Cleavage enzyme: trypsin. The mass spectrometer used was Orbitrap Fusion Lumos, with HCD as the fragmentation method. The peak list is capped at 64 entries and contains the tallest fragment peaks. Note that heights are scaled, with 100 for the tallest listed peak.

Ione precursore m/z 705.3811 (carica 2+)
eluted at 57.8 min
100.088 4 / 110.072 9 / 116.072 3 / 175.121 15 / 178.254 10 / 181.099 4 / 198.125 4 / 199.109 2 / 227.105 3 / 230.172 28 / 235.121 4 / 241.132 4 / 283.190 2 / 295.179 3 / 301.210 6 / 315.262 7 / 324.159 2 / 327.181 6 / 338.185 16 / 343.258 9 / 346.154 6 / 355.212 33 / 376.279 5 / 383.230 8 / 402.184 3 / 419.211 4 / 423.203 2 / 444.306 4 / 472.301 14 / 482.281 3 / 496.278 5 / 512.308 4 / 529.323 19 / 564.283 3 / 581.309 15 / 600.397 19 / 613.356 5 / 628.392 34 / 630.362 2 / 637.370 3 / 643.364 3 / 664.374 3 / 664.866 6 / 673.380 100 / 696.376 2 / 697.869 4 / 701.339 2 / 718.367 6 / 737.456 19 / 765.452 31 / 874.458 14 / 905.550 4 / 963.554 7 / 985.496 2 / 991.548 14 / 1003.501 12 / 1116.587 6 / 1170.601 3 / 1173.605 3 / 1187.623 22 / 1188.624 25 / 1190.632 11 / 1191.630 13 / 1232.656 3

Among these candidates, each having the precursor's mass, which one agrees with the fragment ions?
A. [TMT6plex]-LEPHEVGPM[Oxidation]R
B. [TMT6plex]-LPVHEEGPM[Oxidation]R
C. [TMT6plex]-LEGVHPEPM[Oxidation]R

Chosen: C ([TMT6plex]-LEGVHPEPM[Oxidation]R). Counting the matched b and y ions gives 6 for A, 5 for B and 10 for C.

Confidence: 0.99
Ion assignments:
110.072  Imm-H
175.121  y1
230.172  intact tag
315.262  a1
324.159  int. PEP
343.258  b1
355.212  y3-CH4SO
383.230  b5^2
402.184  y3-NH3
419.211  y3
423.203  int. EGVH
444.306  a2
472.301  b2
496.278  b7^2
529.323  b3
581.309  y5-CH4SO
600.397  a4
628.392  b4
673.380  prec-CH4SO^2
696.376  prec-H2O^2
718.367  y6-CH4SO
737.456  a5
765.452  b5
874.458  y8-CH4SO
963.554  a7
991.548  b7
1003.501  y9-CH4SO